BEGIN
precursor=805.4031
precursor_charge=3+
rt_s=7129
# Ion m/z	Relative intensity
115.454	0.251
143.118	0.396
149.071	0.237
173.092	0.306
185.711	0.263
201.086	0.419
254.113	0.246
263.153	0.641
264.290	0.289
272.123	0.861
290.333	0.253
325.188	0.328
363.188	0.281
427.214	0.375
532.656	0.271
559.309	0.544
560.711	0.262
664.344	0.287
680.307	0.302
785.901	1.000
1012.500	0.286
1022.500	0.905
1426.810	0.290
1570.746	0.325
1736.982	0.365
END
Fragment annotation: 363.188 y3; 559.309 y5; 785.901 y15++; 1022.500 y20++; 201.086 b2; 272.123 b3; 1012.500 b11; 254.113 b3-H2O; 173.092 a2
ID: EAAVTSDAVPAAEKEASEVPVSEK - 0.90
Mods: none
Formula: C102H168N26O41
Calculated monoisotopic mass: 2413.1860 Da
Matched intensity: 49%
Backbone bonds with an ion: 7 of 23
Precursor neutral mass: 2413.187 Da
Stretches of unproven order: E1-A2, T5-V9, P10-A11, A12-V19, P20-V21, S22-K24

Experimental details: Material from Physcomitrium patens was analysed. Proteins were subjected to digestion with trypsin. Note that the data were acquired on Q Exactive with HCD fragmentation.